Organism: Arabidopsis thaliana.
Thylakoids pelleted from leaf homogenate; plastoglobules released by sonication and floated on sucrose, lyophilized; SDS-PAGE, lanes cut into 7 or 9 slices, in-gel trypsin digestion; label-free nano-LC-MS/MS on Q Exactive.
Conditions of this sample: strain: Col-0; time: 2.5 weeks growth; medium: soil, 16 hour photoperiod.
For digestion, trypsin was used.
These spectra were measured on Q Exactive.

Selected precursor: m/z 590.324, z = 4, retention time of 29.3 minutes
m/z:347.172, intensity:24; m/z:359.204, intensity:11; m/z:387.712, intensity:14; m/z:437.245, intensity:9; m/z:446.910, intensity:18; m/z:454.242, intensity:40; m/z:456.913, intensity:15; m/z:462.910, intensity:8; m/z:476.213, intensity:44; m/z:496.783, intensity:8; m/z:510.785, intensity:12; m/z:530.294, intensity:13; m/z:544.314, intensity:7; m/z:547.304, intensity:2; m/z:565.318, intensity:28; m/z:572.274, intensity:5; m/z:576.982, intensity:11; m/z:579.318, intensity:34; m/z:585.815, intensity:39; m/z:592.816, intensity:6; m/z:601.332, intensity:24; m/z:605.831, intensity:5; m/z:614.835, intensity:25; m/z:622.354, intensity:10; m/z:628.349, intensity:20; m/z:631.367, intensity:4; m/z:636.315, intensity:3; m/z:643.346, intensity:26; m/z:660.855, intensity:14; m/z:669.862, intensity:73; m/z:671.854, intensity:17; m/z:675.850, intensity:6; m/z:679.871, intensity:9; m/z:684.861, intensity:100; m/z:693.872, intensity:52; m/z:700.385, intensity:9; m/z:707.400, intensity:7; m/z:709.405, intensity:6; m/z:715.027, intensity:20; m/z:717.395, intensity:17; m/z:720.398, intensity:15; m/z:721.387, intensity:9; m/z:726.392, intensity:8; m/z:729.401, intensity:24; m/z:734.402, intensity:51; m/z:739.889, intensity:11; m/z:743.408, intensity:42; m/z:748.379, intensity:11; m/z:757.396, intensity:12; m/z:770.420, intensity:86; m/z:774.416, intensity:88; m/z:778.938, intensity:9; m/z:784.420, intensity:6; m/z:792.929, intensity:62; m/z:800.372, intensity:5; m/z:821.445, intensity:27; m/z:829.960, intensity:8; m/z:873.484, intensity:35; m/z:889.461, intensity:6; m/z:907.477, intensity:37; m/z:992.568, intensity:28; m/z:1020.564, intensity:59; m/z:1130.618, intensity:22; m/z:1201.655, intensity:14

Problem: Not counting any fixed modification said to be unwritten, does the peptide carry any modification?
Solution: No reportable modification.

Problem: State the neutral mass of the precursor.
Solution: Multiplying (m/z − 1.00728) by 4 gives a neutral mass of 2357.267 Da.

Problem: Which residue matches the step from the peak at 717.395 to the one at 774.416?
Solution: The peaks are 57.021 apart, matching glycine (G) with residue mass 57.021.

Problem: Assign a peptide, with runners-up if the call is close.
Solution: ALRLSGGDHIHAGTVVGKLEGDR
Assignment confidence: 0.99
Other candidates: none

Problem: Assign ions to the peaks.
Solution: 347.172: y3, 359.204: y6++, 387.712: y7++, 437.245: y8++, 446.910: y13+++, 454.242: b9++, 462.910: b14+++, 476.213: y4, 510.785: b10++, 530.294: y15+++, 572.274: y5-NH3, 579.318: b11++, 585.815: prec-H2O++++, 592.816: y12-NH3++, 601.332: y12++, 605.831: b12-H2O++, 614.835: b12++, 628.349: b19+++, 643.346: b13++, 660.855: y13-H2O++, 669.862: y13++, 684.861: b14-H2O++, 693.872: b14++, 717.395: y6, 726.392: y14++, 734.402: b15-H2O++, 743.408: b15++, 757.396: y7-NH3, 770.420: b8, 774.416: y7, 784.420: b16-NH3++, 792.929: b16++, 821.445: b17++, 873.484: y8, 889.461: b9-H2O, 907.477: b9, 992.568: a10, 1020.564: b10, 1130.618: y11, 1201.655: y12